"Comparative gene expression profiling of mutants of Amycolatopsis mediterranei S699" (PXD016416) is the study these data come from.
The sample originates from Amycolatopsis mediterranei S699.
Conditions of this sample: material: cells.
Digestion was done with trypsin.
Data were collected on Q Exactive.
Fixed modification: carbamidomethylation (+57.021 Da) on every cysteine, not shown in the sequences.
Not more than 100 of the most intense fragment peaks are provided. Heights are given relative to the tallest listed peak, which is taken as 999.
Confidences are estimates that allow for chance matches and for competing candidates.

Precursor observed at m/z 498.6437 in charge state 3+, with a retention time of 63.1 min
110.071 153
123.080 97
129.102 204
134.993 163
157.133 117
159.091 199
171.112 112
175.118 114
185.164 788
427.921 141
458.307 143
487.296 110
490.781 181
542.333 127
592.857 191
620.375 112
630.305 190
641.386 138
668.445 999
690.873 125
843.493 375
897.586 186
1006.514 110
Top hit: LVPTWTKPIIIGR
Confidence: 99%
Competing matches: none close
Precursor mass error: -2.5 ppm
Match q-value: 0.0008
Protein: Isocitrate dehydrogenase [NADP] (RAM_04255, A0A9R0U699)
Location: 120-132
Residues whose order the peaks leave open: L1-V2, T6-K7, P8-I9, I10-G12
Fragment assignments: y1 = 175.118; y4 = 458.307; y6 = 668.445; y8 = 897.586; y9++ = 542.333; y10++ = 592.857; y11++ = 641.386; a2 = 185.164; int. IG = 171.112; Imm-W = 159.091